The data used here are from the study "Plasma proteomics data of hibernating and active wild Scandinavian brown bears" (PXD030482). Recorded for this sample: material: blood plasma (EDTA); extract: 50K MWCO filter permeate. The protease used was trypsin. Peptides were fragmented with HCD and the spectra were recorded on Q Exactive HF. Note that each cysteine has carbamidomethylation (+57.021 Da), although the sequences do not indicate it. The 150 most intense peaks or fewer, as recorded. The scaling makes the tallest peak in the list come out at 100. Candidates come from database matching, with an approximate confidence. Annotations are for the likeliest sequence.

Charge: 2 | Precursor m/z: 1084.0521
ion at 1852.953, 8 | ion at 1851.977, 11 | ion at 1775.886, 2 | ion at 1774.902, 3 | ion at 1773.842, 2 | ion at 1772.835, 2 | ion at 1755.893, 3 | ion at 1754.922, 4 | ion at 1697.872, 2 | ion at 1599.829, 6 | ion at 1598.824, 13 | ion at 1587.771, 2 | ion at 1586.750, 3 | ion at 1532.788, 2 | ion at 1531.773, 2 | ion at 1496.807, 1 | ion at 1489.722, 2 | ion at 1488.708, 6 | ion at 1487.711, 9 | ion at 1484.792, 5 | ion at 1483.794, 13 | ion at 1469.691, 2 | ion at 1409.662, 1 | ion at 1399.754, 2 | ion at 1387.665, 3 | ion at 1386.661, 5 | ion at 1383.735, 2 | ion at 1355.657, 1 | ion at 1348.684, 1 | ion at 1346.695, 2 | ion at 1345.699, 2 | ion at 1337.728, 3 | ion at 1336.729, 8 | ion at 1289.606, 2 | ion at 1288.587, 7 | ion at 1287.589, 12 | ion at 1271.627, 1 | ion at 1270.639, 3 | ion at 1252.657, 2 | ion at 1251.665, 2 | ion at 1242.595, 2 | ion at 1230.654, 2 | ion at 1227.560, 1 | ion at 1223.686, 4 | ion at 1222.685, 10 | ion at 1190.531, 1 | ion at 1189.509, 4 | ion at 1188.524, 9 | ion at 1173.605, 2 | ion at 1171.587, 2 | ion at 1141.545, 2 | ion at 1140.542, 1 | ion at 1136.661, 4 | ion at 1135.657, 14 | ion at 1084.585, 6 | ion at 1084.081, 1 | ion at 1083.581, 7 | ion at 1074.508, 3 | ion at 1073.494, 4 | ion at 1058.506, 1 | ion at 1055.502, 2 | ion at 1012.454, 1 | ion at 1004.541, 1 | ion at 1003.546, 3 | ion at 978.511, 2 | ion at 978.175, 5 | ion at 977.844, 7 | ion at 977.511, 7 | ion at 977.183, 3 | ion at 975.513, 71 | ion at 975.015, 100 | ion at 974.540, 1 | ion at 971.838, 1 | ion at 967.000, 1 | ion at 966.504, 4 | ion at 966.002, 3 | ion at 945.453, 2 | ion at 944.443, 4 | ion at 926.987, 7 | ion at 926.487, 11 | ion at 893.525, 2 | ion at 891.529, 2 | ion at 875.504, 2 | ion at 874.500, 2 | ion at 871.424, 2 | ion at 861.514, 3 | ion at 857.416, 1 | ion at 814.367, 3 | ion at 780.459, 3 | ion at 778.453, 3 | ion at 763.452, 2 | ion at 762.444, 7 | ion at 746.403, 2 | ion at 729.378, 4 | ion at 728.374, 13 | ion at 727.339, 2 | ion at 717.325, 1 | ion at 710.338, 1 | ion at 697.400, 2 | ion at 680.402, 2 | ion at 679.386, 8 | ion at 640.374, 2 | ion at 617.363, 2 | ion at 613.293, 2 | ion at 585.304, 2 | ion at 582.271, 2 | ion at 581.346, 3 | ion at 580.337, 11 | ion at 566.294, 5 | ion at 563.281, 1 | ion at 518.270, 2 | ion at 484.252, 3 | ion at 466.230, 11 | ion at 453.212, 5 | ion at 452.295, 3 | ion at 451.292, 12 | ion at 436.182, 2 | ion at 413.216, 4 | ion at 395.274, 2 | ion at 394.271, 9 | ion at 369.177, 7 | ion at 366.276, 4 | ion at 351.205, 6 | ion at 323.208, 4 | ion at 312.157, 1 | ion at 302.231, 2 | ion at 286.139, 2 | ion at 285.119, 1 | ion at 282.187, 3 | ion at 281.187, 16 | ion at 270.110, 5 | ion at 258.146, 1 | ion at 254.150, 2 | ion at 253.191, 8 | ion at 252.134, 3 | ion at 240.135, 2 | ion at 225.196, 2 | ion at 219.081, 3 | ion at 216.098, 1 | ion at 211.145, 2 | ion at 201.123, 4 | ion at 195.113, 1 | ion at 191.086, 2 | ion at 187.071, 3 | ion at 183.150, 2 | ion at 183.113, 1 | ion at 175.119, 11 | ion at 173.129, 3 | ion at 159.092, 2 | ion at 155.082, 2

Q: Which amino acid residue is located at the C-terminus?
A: The residue is arginine (R).

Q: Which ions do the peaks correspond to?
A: 175.12 y1, 453.21 y3, 566.29 y4, 679.39 y5, 778.45 y6, 891.53 y7, 1135.66 y9, 1222.69 y10, 1336.73 y11, 1483.79 y12, 1598.82 y13, 1697.87 y14, 1754.92 y15, 1851.98 y16, 926.49 y16^2, 975.02 y17^2, 219.08 b2, 436.18 y3-NH3, 874.50 y7-NH3, 966.00 y17-H2O^2, 966.50 y17-NH3^2, 191.09 a2, 155.08 int. PG, 195.11 int. PP, 252.13 int. PPG, 254.15 int. PGV, 351.21 int. PPGV, 369.18 int. PGVD, 466.23 int. PPGVD, 875.50 y7-NH3 13C, 926.99 y16^2 13C, 967.00 y17-NH3^2 13C, 975.51 y17^2 13C, 1136.66 y9 13C, 1223.69 y10 13C, 1337.73 y11 13C, 1484.79 y12 13C, 1599.83 y13 13C

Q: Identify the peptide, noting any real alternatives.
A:
1. SMPPGVDFNSPFLVIIYDR, probability 99%

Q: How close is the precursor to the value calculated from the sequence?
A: That is an error of +3.5 ppm, since the calculated m/z is 1084.0483.